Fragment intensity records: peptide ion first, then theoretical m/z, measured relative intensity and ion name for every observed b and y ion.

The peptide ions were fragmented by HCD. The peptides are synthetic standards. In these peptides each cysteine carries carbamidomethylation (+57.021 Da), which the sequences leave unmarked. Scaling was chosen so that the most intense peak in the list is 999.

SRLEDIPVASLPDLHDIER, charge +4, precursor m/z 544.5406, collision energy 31
175.119 : 70 y1
244.140 : 10 b2
301.151 : 20 b5^2
304.162 : 20 y2
335.169 : 90 y5^2
357.693 : 40 b6^2
391.711 : 160 y6^2
406.219 : 120 b7^2
417.246 : 70 y3
449.225 : 30 y7^2
455.753 : 10 b8^2
486.267 : 40 b4
487.928 : 230 y13^3
497.751 : 889 y8^2
532.273 : 120 y4
554.293 : 120 y9^2
597.809 : 100 y10^2
601.294 : 999 b5
633.328 : 380 y11^2
669.331 : 140 y5
682.862 : 100 y12^2
714.378 : 829 b6
731.388 : 70 y13^2
782.416 : 100 y6
897.442 : 50 y7
910.499 : 50 b8
994.495 : 460 y8
1107.579 : 20 y9
1194.611 : 30 y10
1265.648 : 30 y11

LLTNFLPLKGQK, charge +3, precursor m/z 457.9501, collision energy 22
227.175 : 150 b2
328.223 : 10 b3
335.716 : 30 y6^2
465.792 : 30 y8^2
522.814 : 70 y9^2
573.338 : 999 y10^2
589.334 : 20 b5
629.880 : 180 y11^2
670.425 : 140 y6
783.509 : 20 y7
930.577 : 20 y8

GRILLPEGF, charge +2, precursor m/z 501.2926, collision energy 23
166.086 : 250 y1
223.108 : 420 y2
325.721 : 90 b6^2
352.150 : 10 y3
390.242 : 40 b7^2
418.753 : 140 b8^2
440.298 : 110 b4
449.203 : 699 y4
553.382 : 999 b5
562.287 : 90 y5
650.435 : 20 b6
779.477 : 589 b7
836.499 : 340 b8

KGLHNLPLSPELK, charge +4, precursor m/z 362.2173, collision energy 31
147.113 : 310 y1
218.637 : 20 b4^2
243.650 : 539 y4^2
254.154 : 20 b7^3
260.197 : 619 y2
275.658 : 380 b5^2
287.166 : 40 y5^2
299.208 : 10 b3
332.200 : 789 b6^2
353.210 : 10 b10^3
380.727 : 999 b7^2
383.221 : 10 y10^3
389.239 : 150 y3
436.267 : 120 b4
437.269 : 140 b8^2
480.785 : 20 b9^2
486.292 : 769 y4
550.310 : 220 b5
573.324 : 150 y5
574.327 : 50 y10^2
663.394 : 599 b6
760.446 : 20 b7
873.531 : 10 b8

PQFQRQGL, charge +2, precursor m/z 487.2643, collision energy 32
132.102 : 30 y1
189.123 : 30 y2
226.119 : 370 b2
317.182 : 10 y3
329.177 : 20 b5^2
373.187 : 50 b3
393.206 : 20 b6^2
421.717 : 30 b7^2
473.283 : 90 y4
501.246 : 10 b4
601.342 : 190 y5
657.347 : 30 b5
748.410 : 999 y6
842.427 : 30 b7
876.469 : 549 y7

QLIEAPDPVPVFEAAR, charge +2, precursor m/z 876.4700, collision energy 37
175.119 : 60 y1
242.150 : 170 b2
317.193 : 60 y3
355.234 : 90 b3
446.236 : 20 y4
484.277 : 30 b4
593.304 : 30 y5
789.425 : 220 y7
985.547 : 999 y9
1100.573 : 30 y10
1197.626 : 270 y11
1268.663 : 80 y12
1397.706 : 60 y13
1510.790 : 30 y14

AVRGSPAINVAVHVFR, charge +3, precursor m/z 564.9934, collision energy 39
171.113 : 40 b2
175.119 : 340 y1
236.137 : 10 b5^2
279.661 : 210 y4^2
284.664 : 140 b6^2
320.182 : 60 b7^2
322.187 : 160 y2
327.214 : 50 b3
329.195 : 50 y5^2
364.714 : 30 y6^2
376.724 : 40 b8^2
414.248 : 10 y7^2
421.256 : 210 y3
433.746 : 50 b9^2
471.267 : 170 b5
483.280 : 40 b10^2
558.315 : 350 y4
568.320 : 30 b6
639.357 : 999 b7
657.383 : 290 y5
728.420 : 460 y6
752.441 : 270 b8
827.489 : 120 y7
866.484 : 330 b9
941.532 : 160 y8
965.553 : 20 b10
1036.590 : 30 b11
1135.658 : 10 b12

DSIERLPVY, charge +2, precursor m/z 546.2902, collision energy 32
182.081 : 999 y1
203.066 : 190 b2
281.150 : 40 y2
301.151 : 60 b5^2
316.150 : 30 b3
357.693 : 180 b6^2
378.202 : 200 y3
406.219 : 330 b7^2
445.193 : 10 b4
445.261 : 20 y7^2
455.753 : 10 b8^2
491.286 : 40 y4
601.294 : 539 b5
647.388 : 230 y5
714.378 : 939 b6
776.430 : 869 y6
811.431 : 30 b7
889.514 : 420 y7
910.499 : 989 b8